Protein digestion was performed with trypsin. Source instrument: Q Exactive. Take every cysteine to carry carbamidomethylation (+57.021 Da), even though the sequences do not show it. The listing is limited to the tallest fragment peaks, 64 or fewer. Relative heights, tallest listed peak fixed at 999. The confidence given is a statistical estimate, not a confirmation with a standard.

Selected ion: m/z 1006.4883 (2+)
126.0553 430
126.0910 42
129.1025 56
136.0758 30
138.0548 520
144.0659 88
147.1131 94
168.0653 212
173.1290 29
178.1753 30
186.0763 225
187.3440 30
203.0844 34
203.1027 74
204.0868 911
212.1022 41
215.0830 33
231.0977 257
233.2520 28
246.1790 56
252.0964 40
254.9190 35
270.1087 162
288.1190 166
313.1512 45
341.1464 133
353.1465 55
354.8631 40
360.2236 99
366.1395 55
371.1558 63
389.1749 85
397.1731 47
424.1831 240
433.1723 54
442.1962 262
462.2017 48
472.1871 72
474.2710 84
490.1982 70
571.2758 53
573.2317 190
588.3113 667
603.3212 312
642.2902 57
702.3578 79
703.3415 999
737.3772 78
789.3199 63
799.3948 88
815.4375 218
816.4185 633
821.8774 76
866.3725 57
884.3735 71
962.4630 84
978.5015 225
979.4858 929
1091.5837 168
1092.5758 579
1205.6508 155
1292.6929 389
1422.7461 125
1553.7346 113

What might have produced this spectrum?
TEGTAMESLLYLN[Deamidated]NNNVK (98%)

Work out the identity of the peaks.
129.1025 = y1-H2O, 136.0758 = imm(Y), 147.1131 = y1, 203.0844 = internal AM, 203.1027 = a2, 231.0977 = b2, 246.1790 = y2, 270.1087 = b3-H2O, 288.1190 = b3, 360.2236 = y3, 371.1558 = b4-H2O, 433.1723 = internal TAME, 442.1962 = b5-H2O, 474.2710 = y4, 571.2758 = y5-NH3, 573.2317 = b6-H2O, 588.3113 = y5, 603.3212 = y10^2+, 702.3578 = y12-H2O^2+, 703.3415 = y6, 789.3199 = b8-H2O, 799.3948 = y7-NH3, 816.4185 = y7, 962.4630 = y8-NH3, 979.4858 = y8, 1092.5758 = y9, 1205.6508 = y10, 1292.6929 = y11

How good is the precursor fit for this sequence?
The m/z should be 1006.4857 in theory, so the error is +2.6 ppm.

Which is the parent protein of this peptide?
Merozoite surface protein P92 (PF92, Q8ID66), residues 659 to 676.

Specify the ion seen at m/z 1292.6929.
The ion y11 accounts for m/z 1292.6929: the last 11 residues (SLLYLNNNNVK), charge 1+.